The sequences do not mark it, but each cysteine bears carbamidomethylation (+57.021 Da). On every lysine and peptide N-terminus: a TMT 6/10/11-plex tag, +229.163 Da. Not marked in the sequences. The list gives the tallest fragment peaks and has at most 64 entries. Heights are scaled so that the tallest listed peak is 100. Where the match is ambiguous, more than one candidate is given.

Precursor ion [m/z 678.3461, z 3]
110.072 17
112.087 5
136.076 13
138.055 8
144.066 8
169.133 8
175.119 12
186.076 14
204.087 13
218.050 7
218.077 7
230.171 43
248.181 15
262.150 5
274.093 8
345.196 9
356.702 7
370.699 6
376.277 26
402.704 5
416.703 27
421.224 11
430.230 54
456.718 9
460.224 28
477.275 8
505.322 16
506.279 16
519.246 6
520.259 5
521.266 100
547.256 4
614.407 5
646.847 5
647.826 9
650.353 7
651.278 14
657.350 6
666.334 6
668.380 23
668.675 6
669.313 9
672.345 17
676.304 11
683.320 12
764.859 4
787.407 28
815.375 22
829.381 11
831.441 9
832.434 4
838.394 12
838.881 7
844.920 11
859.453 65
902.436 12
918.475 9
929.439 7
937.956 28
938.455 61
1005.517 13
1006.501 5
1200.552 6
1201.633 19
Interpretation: DDSERPVSSYYEK
Assignment confidence: 0.99
Mods: only the fixed ones; Molecular formula: C83[13C]8H139N19[15N]2O31; Monoisotopic mass: 2032.0155 Da; Intensity explained: 38%; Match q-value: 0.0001; Neutral mass: 2032.016 Da
Explained peaks: imm R-NH3 = 112.087; imm Y = 136.076; tag ion = 230.171; b(1) = 345.196; y(1) = 376.277; b(5)++ = 416.703; b(6)-NH3++ = 456.718; b(2) = 460.224; y(2) = 505.322; b(3) = 547.256; y(3) = 668.380; parent-H2O+++ = 672.345; b(4) = 676.304; b(10)++ = 683.320; b(11)++ = 764.859; y(11)++ = 787.407; b(5)-NH3 = 815.375; b(12)++ = 829.381; y(4) = 831.441; y(12)++ = 844.920; y(5) = 918.475; b(6) = 929.439; y(6) = 1005.517; y(8) = 1201.633

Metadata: Sample species: Rattus norvegicus. Digestion: trypsin. Acquisition details: instrument Q Exactive HF, fragmentation HCD.